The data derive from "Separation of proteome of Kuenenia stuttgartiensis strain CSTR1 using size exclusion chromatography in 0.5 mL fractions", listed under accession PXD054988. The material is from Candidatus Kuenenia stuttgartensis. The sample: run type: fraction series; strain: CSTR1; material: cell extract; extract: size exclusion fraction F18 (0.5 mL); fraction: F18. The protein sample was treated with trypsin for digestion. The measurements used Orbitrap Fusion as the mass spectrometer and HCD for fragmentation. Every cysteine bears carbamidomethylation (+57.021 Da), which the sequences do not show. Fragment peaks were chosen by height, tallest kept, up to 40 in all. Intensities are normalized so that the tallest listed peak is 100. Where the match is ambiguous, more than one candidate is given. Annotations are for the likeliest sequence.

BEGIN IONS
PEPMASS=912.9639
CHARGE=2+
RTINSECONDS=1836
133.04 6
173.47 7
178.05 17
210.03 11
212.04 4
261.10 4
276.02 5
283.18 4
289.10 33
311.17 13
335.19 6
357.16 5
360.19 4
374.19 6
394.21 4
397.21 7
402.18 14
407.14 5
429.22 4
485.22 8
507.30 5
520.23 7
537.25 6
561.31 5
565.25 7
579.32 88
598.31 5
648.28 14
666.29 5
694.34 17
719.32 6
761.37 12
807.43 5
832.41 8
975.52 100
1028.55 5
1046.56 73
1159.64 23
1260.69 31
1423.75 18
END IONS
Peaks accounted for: 335.19: y3+ +TSK, 579.32: y5+ +PF, 694.34: y6+ +D, 807.43: y7+ +I, 975.52: y9+ +PA, 1046.56: y10+ +A, 1159.64: y11+ +I, 1260.69: y12+ +T, 1423.75: y13+ +Y, 289.10: b3+ +AGC, 402.18: b4+ +L, 565.25: b5+ +Y, 666.29: b6+ +T, 561.31: y5-H2O+, 1028.55: y10-H2O+, 648.28: b6-H2O+, 761.37: b7-H2O+, 832.41: b8-H2O+, 261.10: a3+, 374.19: a4+, 537.25: a5+, 397.21: int(PAID), 133.04: C(cam) immonium
What it could be:
* AGCLYTIAPAIDPFTSK - 99%
Elemental formula: C83H129N19O25S
Calculated mass: 1823.9128 Da
Precursor mass error: +0.3 ppm
Cleavages seen: 10 of 16
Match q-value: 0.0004
Observed mass: 1823.913 Da
Stretches of unproven order: A1-C3, P9-A10, P13-F14, T15-K17